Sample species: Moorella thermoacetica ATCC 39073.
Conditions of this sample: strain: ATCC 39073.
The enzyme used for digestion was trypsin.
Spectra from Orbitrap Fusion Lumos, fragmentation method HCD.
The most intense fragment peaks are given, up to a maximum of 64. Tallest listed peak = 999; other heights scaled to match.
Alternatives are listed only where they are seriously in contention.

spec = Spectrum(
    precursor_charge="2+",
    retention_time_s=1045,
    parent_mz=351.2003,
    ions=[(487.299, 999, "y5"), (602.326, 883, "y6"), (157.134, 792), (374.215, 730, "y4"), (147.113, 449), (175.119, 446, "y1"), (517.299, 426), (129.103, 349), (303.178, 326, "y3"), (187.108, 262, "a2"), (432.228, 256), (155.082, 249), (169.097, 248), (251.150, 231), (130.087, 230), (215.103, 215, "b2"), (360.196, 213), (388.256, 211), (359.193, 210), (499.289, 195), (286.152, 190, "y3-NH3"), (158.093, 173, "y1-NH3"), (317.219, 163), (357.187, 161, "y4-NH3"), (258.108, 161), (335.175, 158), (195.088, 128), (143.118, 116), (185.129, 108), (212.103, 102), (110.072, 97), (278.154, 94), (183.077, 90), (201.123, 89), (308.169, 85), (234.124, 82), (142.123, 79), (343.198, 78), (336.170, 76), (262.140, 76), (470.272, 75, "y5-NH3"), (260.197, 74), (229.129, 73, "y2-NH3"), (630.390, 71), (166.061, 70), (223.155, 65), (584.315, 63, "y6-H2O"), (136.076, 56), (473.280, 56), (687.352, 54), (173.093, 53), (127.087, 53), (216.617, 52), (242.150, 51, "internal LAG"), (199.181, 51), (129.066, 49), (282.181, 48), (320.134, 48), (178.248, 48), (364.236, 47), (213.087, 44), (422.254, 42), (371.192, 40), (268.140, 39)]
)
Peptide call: VDLAGAR [very strong, 99%]
Mods: none | Molecular formula: C29H52N10O10 | Calculated mass: 700.3868 Da | Bonds covered: 5 of 6 | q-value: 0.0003